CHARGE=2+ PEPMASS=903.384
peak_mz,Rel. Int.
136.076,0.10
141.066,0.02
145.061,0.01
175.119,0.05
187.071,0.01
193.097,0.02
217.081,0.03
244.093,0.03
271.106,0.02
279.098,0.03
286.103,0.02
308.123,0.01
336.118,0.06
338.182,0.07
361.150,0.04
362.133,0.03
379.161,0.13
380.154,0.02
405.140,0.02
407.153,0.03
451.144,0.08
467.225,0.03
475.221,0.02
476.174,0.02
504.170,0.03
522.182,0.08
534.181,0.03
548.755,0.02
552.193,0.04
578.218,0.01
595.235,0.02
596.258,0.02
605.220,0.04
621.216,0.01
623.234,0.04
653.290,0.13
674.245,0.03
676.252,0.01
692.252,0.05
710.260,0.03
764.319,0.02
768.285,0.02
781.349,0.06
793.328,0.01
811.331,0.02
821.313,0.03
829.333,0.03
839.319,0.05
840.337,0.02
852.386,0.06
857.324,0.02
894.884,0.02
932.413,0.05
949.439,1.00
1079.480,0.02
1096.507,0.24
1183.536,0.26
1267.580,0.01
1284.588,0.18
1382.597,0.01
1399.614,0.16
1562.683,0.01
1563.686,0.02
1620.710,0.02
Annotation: 175.119 is y1 +R; 338.182 is y2 +Y; 467.225 is y3 +E; 653.290 is y5 +GE; 781.349 is y6 +Q; 852.386 is y7 +A; 949.439 is y8 +P; 475.221 is y8^2; 1096.507 is y9 +F; 548.755 is y9^2; 1183.536 is y10 +S; 1284.588 is y11 +T; 1399.614 is y12 +D; 1562.683 is y13 +Y; 187.071 is b2 +AN[+0.9840]; 244.093 is b3 +G; 407.153 is b4 +Y; 522.182 is b5 +D; 623.234 is b6 +T; 710.260 is b7 +S; 857.324 is b8 +F; 764.319 is y6-NH3; 932.413 is y8-NH3; 1079.480 is y9-NH3; 1382.597 is y12-NH3; 504.170 is b5-H2O; 605.220 is b6-H2O; 692.252 is b7-H2O; 839.319 is b8-H2O; 379.161 is a4; 595.235 is a6; 829.333 is a8; 217.081 is DT internal; 279.098 is YD internal; 336.118 is N[+0.9840]GY internal; 451.144 is N[+0.9840]GYD internal; 136.076 is imm. Y; 1563.686 is y13 M+1
Putative IDs:
  AN[+0.9840]GYDTSFPAQGEEYR [secure]
Theoretical neutral mass: 1804.7540 Da | Share of listed intensity explained: 86% | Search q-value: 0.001 | Protein match: Probable arabinan endo-1,5-alpha-L-arabinosidase C (abnC, Q2U1X8) | Location: 218-233 | Taxon: Aspergillus oryzae | Measured neutral mass: 1804.753 Da | Stretches of unproven order: A1-N2, G12-E13

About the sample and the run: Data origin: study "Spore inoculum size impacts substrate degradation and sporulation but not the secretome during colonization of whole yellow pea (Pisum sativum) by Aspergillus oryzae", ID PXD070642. Species listed for the study: Lathyrus oleraceus and Aspergillus oryzae RIB40. Recorded for this sample: material: aqueous extract of colonized pea; time: 7 days; medium: whole yellow pea (solid-state fermentation). Digestion was done with trypsin. Analysis was carried out on Orbitrap Exploris 480.